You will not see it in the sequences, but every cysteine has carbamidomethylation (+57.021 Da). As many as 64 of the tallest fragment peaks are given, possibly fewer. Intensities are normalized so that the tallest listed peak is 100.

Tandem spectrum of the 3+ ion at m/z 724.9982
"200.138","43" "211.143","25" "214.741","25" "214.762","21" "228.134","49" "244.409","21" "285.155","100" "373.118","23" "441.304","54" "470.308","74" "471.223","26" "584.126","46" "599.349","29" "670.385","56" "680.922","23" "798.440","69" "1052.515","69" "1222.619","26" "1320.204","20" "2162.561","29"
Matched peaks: 470.31 = y4, 599.35 = y5, 670.39 = y6, 798.44 = y7, 471.22 = b5, 285.16 = internal GGK[Acetyl], 373.12 = internal CPD
Candidates:
1. DAGGK[Acetyl]SWCPDCVQAEPVVR (85%)
2. another sequence or form (15%)
Mods: acetylation on K5
Chemical formula: C91H141N27O31S2
Calculated mass: 2171.9728 Da
Precursor mass error: -0.0 ppm
Cleavages seen: 5 of 18
Organism: Homo sapiens
Measured neutral mass: 2171.973 Da

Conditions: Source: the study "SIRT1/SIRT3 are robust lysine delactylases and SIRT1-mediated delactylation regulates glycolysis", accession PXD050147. Sampled organism(s): Homo sapiens. Experimental condition: strain: HepG2; material: cells; health: hepatoblastoma; genotype: wild type; extract: lysine acetylation peptide enrichment (pan anti-Kac). Proteolysis: trypsin. Note that the data were acquired on Q Exactive HF with HCD fragmentation.